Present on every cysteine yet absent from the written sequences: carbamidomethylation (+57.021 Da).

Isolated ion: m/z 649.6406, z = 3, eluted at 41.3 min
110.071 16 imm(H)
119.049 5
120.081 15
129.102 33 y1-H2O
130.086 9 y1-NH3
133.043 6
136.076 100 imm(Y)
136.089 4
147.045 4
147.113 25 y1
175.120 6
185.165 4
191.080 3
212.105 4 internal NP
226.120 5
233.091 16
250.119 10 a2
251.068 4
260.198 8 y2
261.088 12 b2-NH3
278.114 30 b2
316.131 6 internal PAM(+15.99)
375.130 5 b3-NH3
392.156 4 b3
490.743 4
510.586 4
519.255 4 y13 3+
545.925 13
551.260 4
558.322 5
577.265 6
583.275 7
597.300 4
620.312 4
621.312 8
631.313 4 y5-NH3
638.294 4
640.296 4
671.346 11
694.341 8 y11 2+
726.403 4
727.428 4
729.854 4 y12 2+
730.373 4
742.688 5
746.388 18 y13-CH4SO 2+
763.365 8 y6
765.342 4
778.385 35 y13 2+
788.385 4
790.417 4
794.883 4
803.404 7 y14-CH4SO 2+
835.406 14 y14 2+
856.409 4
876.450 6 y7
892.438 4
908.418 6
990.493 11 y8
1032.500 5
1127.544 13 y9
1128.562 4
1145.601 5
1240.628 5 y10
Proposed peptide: YNNPAM(+15.99)LHNIDQEMLK, 99%
Modified residues: oxidation on M6; Theoretical neutral mass: 1945.9026 Da; Error: -1.4 ppm; Backbone bonds with an ion: 11 of 15; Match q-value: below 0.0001

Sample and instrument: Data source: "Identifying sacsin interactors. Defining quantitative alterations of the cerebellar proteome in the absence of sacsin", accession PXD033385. Species in the dataset: Homo sapiens and Mus musculus. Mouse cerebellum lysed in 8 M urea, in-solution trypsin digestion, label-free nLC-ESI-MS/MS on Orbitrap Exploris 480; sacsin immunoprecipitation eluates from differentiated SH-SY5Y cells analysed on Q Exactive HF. Recorded for this sample: strain: C57BL/6; material: cerebellum; genotype: Sacs knockout; extract: whole tissue lysate (8 M urea); method: Orbitrap Exploris 480. Digest: trypsin. Tandem mass spectra were obtained by HCD.